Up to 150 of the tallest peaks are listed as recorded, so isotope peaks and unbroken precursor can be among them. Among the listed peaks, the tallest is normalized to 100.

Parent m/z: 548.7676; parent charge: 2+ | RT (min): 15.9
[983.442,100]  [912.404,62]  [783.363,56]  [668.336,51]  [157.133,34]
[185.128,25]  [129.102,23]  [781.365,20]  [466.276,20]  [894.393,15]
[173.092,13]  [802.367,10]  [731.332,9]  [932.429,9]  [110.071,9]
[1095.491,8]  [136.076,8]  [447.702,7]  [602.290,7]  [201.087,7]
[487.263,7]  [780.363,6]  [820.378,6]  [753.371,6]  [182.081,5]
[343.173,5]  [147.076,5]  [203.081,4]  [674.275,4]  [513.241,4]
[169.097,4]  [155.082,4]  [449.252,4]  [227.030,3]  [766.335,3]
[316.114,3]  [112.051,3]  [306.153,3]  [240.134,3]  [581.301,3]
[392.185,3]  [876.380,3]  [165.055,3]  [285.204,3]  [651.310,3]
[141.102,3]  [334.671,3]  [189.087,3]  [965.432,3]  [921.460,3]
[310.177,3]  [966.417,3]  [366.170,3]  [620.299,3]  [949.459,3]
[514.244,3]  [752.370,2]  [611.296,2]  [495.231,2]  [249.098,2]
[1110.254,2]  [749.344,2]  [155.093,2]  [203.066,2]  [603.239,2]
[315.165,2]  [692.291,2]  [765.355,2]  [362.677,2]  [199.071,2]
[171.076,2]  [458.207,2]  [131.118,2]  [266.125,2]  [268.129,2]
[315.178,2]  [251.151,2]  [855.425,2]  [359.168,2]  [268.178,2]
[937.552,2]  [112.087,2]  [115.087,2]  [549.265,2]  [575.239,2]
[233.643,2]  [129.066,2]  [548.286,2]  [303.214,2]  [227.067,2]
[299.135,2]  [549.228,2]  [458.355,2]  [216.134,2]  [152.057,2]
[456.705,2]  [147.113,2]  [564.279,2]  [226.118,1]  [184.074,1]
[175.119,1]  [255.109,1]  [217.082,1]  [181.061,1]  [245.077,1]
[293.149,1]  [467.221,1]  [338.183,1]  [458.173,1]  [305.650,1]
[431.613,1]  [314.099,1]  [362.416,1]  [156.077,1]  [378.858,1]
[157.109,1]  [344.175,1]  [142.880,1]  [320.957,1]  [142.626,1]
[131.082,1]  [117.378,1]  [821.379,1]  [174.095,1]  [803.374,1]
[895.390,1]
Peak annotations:
| m/z | ion |
|---|---|
| 182.081 | y_1 |
| 310.177 | y_2 |
| 466.276 | y_3 |
| 581.301 | y_4 |
| 668.336 | y_5 |
| 334.671 | y_5++ |
| 783.363 | y_6 |
| 392.185 | y_6++ |
| 912.404 | y_7 |
| 456.705 | y_7++ |
| 983.442 | y_8 |
| 185.128 | b_2 |
| 293.149 | y_2-NH3 |
| 449.252 | y_3-NH3 |
| 564.279 | y_4-NH3 |
| 651.310 | y_5-NH3 |
| 765.355 | y_6-H2O |
| 766.335 | y_6-NH3 |
| 894.393 | y_7-H2O |
| 447.702 | y_7-H2O++ |
| 965.432 | y_8-H2O |
| 966.417 | y_8-NH3 |
| 157.133 | a_2 |
| 173.092 | internal AE-CO |
| 201.087 | internal AE |
| 203.066 | internal DS |
| 217.082 | internal ED-CO |
| 227.067 | internal ED-H2O |
| 245.077 | internal ED |
| 285.204 | internal RK |
| 316.114 | internal AED |
| 359.168 | internal SDR |
| 487.263 | internal SDRK |
| 112.087 | imm(R-NH3) |
| 136.076 | imm(Y) |
| 174.095 | internal AE-CO isotope |
| 895.390 | y_7-H2O isotope |
Ranked matches:
* IAEDSDRKY | 0.99
Mods: none
Elemental formula: C46H73N13O18
Theoretical neutral mass: 1095.5197 Da
Precursor error: +0.9 ppm
Intensity explained: 63%
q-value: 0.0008
From protein: Tropomyosin beta chain (TPM2, P07951)
Position in protein: 154-162
Observed mass: 1095.521 Da
Residues whose order the peaks leave open: none

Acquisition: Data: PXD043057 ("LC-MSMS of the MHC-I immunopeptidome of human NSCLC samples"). The sample originates from Homo sapiens. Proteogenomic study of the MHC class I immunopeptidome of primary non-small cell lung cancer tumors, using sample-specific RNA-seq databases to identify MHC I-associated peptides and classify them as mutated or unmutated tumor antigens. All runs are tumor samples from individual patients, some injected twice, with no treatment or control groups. Recorded for this sample: material: lung tumor tissue; clinical group: non-small cell lung carcinoma; extract: MHC class I immunoprecipitation (W6/32), eluted peptides. Protease treatment was omitted before the peptides were measured. Spectrometer: orbitrap.